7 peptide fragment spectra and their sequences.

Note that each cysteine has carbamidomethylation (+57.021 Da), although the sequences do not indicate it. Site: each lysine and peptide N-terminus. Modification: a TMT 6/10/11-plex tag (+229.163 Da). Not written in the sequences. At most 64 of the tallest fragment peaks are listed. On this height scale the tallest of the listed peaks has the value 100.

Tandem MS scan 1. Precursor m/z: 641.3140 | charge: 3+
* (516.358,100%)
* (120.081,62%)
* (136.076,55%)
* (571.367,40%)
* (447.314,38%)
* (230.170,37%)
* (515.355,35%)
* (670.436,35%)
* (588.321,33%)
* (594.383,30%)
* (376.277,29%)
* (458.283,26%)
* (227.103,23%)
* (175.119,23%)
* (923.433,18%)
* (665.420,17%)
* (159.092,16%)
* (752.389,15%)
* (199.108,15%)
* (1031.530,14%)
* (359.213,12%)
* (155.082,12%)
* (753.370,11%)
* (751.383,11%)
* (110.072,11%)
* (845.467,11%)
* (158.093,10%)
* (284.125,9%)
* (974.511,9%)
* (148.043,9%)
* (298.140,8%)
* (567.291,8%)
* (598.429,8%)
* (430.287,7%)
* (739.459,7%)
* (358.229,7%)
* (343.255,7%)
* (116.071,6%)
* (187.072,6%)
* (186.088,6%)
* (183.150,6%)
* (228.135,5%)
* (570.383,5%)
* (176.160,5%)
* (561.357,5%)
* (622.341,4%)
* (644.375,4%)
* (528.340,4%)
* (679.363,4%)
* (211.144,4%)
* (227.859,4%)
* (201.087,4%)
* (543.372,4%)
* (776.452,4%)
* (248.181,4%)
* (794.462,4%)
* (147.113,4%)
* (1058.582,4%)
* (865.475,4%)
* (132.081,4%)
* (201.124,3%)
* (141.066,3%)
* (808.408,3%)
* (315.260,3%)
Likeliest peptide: QTYGEDFVWTQYR (99%)
Annotated peaks:
mz,ion
120.08,Imm-F
136.08,Imm-Y
158.09,y1-NH3+
159.09,Imm-W
175.12,y1+
230.17,tag ion
358.23,b1+
567.29,y4+
622.34,b3+
679.36,b4+
753.37,y5+
808.41,b5+
923.43,b6+

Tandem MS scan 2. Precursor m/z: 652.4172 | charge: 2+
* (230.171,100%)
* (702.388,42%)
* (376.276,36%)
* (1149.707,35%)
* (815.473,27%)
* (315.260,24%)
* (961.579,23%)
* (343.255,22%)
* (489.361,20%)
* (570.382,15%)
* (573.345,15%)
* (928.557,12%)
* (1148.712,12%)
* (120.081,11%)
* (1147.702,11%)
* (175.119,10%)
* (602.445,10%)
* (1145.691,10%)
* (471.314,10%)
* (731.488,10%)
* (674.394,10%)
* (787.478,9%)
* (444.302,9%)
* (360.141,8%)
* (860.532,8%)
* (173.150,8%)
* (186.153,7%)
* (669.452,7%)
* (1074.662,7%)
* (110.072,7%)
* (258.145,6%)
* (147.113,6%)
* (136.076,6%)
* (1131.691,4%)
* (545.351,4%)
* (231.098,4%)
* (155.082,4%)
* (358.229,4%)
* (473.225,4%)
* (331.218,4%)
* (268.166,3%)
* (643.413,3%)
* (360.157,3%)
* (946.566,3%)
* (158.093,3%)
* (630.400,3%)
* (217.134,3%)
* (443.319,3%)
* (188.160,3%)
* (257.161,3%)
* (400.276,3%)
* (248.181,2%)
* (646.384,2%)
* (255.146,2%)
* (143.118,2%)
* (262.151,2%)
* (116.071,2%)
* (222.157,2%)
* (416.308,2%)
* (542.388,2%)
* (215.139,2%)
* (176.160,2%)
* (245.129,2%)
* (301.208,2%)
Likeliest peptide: ITEEIIK (95%)
Annotated peaks:
mz,ion
230.17,tag ion
231.10,int TE
315.26,a1+
343.26,b1+
360.14,int TEE
376.28,y1+
416.31,a2+
444.30,b2+
473.23,int TEEI
489.36,y2+
545.35,a3+
573.35,b3+
602.45,y3+
643.41,precursor-H2O++
674.39,a4+
702.39,b4+
731.49,y4+
787.48,a5+
815.47,b5+
860.53,y5+
928.56,b6+
961.58,y6+

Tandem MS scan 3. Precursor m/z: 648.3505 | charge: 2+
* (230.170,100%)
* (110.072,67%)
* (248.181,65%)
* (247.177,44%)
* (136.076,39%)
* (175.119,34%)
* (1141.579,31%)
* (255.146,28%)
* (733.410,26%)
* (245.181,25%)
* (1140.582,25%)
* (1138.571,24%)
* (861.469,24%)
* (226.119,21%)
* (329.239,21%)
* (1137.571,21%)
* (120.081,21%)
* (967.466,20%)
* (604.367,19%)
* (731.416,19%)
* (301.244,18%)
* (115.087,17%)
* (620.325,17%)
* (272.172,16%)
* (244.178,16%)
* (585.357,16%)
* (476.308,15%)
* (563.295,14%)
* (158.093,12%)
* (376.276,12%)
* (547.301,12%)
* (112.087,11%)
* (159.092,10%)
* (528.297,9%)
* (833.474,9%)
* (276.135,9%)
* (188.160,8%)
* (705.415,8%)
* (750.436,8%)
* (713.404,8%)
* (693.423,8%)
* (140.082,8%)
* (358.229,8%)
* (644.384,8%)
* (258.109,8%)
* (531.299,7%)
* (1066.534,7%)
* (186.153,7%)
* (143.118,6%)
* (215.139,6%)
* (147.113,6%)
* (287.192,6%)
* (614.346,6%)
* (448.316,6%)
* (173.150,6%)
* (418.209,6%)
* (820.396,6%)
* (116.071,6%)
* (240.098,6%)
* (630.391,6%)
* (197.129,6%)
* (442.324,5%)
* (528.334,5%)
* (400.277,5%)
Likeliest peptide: VFQEQYPR (99%)
Annotated peaks:
mz,ion
112.09,Imm-R-NH3
120.08,Imm-F
136.08,Imm-Y
158.09,y1-NH3+
175.12,y1+
230.17,tag ion
255.15,y2-NH3+
272.17,y2+
301.24,a1+
329.24,b1+
418.21,y3-NH3+
448.32,a2+
476.31,b2+
563.30,y4+
604.37,b3+
705.42,a4+
733.41,b4+
820.40,y6+
833.47,a5+
861.47,b5+
967.47,y7+

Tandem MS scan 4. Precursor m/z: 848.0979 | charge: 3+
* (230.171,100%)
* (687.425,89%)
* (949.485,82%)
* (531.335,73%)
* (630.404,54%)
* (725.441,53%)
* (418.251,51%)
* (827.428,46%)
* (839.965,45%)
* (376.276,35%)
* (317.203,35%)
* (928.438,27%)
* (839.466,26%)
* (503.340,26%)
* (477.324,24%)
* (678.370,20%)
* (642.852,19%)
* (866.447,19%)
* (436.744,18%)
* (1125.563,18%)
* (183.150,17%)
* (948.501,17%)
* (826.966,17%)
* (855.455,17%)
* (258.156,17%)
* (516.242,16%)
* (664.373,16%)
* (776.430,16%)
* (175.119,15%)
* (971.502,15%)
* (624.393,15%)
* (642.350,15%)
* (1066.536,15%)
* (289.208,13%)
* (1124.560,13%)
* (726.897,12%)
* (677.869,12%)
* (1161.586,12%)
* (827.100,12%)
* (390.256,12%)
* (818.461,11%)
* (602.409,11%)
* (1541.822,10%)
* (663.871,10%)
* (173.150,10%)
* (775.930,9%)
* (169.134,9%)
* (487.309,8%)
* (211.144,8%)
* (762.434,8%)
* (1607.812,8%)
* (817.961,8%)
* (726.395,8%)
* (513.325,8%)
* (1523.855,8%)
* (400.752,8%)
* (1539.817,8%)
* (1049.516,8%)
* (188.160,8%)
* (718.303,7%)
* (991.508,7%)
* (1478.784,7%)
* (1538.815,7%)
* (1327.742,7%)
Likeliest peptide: SLNGRDPLSNAPVPISDEEM[Oxidation]R (90%)
Annotated peaks:
mz,ion
175.12,y1+
230.17,tag ion
258.16,y2-CH4SO+
289.21,a1+
317.20,b1+
436.74,b6++
516.24,y4-CH4SO+
642.35,b10++
642.85,b10++ 13C
677.87,b11++
678.37,b11++ 13C
718.30,y6-CH4SO+
726.40,b12++
726.90,b12++ 13C
775.93,b13++
776.43,b13++ 13C
855.46,b6-NH3+
928.44,y8-CH4SO+
1124.56,y10-CH4SO+
1125.56,y10-CH4SO+ 13C

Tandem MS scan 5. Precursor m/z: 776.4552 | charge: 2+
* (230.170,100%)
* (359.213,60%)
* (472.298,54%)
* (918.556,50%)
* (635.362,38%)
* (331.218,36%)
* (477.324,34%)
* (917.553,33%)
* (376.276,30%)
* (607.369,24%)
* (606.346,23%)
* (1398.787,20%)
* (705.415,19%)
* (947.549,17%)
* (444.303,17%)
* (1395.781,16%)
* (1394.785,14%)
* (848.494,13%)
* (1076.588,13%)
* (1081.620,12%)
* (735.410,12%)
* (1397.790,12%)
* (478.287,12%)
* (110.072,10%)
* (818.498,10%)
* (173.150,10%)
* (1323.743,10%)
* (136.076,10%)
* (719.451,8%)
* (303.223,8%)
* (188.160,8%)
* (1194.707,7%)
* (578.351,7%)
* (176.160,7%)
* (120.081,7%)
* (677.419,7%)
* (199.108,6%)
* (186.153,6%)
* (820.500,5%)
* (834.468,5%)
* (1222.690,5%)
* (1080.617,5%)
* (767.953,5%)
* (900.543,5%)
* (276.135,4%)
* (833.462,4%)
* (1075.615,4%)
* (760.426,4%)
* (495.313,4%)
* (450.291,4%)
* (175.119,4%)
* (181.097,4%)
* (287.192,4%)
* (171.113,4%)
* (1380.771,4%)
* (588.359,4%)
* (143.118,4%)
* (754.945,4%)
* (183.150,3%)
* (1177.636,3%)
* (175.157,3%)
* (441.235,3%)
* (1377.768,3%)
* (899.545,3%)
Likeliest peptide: ELYPTLETK (99%)
Annotated peaks:
mz,ion
136.08,Imm-Y
171.11,int PT-CO
181.10,int PT-H2O
199.11,int PT
230.17,tag ion
331.22,a1+
359.21,b1+
376.28,y1+
441.24,int PTLE
444.30,a2+
472.30,b2+
477.32,y2+
588.36,y3-H2O+
607.37,a3+
635.36,b3+
719.45,y4+
820.50,y5+
833.46,b5+
899.55,y6-H2O+
917.55,y6+
1080.62,y7+

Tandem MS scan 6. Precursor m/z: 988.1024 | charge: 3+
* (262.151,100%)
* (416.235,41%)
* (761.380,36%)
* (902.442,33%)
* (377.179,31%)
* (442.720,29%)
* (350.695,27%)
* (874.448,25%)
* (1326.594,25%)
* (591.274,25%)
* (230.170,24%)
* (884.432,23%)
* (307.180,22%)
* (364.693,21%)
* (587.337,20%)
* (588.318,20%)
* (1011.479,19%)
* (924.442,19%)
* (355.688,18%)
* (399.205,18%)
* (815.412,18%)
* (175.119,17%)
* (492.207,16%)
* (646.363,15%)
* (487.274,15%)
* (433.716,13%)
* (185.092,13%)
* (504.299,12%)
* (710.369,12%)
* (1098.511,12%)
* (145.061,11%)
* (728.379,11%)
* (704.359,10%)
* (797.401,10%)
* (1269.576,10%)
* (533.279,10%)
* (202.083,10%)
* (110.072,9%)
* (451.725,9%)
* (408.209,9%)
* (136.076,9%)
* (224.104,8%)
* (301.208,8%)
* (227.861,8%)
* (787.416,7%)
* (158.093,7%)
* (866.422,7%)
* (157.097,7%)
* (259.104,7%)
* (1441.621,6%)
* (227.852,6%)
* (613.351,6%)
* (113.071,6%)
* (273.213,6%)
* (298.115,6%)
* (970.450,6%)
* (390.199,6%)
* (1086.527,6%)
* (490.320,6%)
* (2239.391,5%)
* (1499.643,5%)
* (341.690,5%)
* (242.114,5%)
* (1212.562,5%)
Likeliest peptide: ADAM[Oxidation]ASSSPSGSGGGGNGGNSSYGLVDDSR (99%)
Annotated peaks:
mz,ion
136.08,Imm-Y
145.06,int SG
157.10,int SP-CO
158.09,y1-NH3+
175.12,y1+
185.09,int SP
202.08,int NS
224.10,int PSG-H2O
230.17,tag ion
242.11,int PSG
259.10,int GNS
262.15,y2+
273.21,a1+
301.21,b1+
377.18,y3+
416.24,b2+
487.27,b3+
492.21,y4+
591.27,y5+
704.36,y6+
728.38,b6-CH4SO+
761.38,y7+
815.41,b7-CH4SO+
902.44,b8-CH4SO+
924.44,y8+
1011.48,y9+
1086.53,b10-CH4SO+
1098.51,y10+
1212.56,y11+
1269.58,y12+
1326.59,y13+

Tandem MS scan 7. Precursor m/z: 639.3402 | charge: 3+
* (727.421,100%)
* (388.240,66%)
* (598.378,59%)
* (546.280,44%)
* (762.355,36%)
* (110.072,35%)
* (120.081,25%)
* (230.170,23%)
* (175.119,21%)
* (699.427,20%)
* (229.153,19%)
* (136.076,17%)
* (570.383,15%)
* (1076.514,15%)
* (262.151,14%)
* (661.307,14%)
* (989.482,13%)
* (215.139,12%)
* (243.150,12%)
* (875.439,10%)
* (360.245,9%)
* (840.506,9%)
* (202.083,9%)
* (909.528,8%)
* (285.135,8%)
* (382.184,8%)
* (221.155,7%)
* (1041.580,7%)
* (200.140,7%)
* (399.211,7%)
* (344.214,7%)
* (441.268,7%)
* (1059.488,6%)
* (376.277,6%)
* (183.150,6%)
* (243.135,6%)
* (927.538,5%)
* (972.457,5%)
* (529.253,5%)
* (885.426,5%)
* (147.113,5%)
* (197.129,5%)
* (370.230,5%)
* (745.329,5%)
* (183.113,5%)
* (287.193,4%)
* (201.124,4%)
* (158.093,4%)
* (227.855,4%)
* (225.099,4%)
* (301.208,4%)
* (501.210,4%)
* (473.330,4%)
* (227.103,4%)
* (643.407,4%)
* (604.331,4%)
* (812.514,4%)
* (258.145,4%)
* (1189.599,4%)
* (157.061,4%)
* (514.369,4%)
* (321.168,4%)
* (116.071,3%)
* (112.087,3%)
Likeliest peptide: GTPLELSNITDFHSR (99%)
Annotated peaks:
mz,ion
110.07,Imm-H
112.09,Imm-R-NH3
120.08,Imm-F
158.09,y1-NH3+
175.12,y1+
183.11,int LS-H2O
197.13,int IT-H2O
201.12,int LS
202.08,int SN
215.14,int IT
225.10,int HS
230.17,tag ion
243.14,int LE
262.15,y2+
285.14,int FH
287.19,b1+
360.25,a2+
370.23,b2-H2O+
382.18,y3-NH3+
388.24,b2+
399.21,y3+
501.21,int TDFH
529.25,y4-NH3+
546.28,y4+
570.38,a4+
598.38,b4+
661.31,y5+
699.43,a5+
727.42,b5+
745.33,y6-NH3+
762.36,y6+
812.51,a6+
840.51,b6+
875.44,y7+
909.53,b7-H2O+
927.54,b7+
972.46,y8-NH3+
989.48,y8+
1041.58,b8+
1059.49,y9-NH3+
1076.51,y9+
1189.60,y10+

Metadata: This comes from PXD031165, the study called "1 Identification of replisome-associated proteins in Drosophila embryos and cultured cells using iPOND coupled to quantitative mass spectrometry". Organism: Drosophila melanogaster. Experimental condition: extract: iPOND streptavidin pull-down of EdU-labelled nascent chromatin; multiplexed conditions: EdU pulse and thymidine chase replicates. The peptides come from proteins digested with trypsin. MS/MS fragmentation: HCD.